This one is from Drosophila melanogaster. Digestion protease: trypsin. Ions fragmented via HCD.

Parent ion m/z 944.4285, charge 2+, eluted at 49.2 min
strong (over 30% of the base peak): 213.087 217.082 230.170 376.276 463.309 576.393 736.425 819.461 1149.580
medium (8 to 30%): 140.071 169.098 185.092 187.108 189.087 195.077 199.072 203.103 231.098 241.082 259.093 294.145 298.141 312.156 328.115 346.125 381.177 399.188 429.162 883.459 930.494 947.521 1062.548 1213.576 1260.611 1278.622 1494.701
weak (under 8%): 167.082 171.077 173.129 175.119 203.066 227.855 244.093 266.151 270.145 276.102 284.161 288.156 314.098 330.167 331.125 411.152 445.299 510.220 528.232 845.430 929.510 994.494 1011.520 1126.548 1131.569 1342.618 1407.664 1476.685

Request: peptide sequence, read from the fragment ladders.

The neutral mass of the precursor (m/z 944.4285, 2+) is 1886.842 Da.

Beginning at water plus a proton (19.018), read the y ions from the C-terminus:
y1 376.276: +357.258 = K(+229.16)
y2 463.309: +87.033 = S
y3 576.393: +113.084 = L/I
y4 736.425: +160.032 = C(+57.02)
y5 883.459: +147.034 = M(+15.99)
y6 1011.520: +128.061 = Q
y7 1126.548: +115.028 = D
y8 1213.576: +87.028 = S
y9 1342.618: +129.042 = E
The gap from the last y ion to the whole peptide (MH+) is 545.23, which corresponds to a gap, not read here

b ions: N-terminus first, starting mass one proton (1.007):
b2 231.098: +230.091 = possibly E + T, or M + V (order not shown)
b3 330.167: +99.069 = V

The complement of y 1342.618 lies 216.07 from b 330.167: possibly D + T, or E + S (order not shown)

The steps fix [gap 230.091]V[gap 216.07]ESDQM[Oxidation]C[Carbamidomethyl]LSK[TMT6plex], where a mass stands for residues that they leave open. Mass does not tell L from I, so L stands for either.

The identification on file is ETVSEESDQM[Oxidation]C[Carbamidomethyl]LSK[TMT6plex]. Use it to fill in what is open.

ET weighs 230.090, for the gap of 230.091.
SE weighs 216.075, for the gap of 216.07.
Whole peptide: calculated 1886.844 Da, measured 1886.842.

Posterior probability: 99%
Ion assignments: y2 (463.309) | y4 (736.425) | b2-H2O (213.087) | y1 (376.276) | y3 (576.393) | y5-CH4SO (819.461) | y8-CH4SO (1149.580) | internal-SE (217.082) | tag ion (230.170) | y6-CH4SO (947.521) | b3-H2O (312.156) | b2 (231.098) | y7-CH4SO (1062.548) | internal-SEE (346.125) | internal-SE-H2O (199.072) | y9-CH4SO (1278.622) | a2 (203.103) | internal-SE-CO (189.087) | b4-H2O (399.188) | y11-CH4SO (1494.701) | internal-SEE-H2O (328.115) | y5 (883.459) | y8 (1213.576) | internal-VS-H2O (169.098) | internal-EE-H2O (241.082) | internal-EE (259.093) | internal-VS (187.108) | y6 (1011.520) | internal-SDQ (331.125) | y6-NH3 (994.494) | b5-H2O (528.232) | internal-DQ (244.093) | internal-TVS (288.156) | internal-TVS-H2O (270.145) | y7 (1126.548) | y10-CH4SO (1407.664) | b3 (330.167) | internal-QM[Oxidation] (276.102) | y2-H2O (445.299) | y9 (1342.618) | internal-SD (203.066)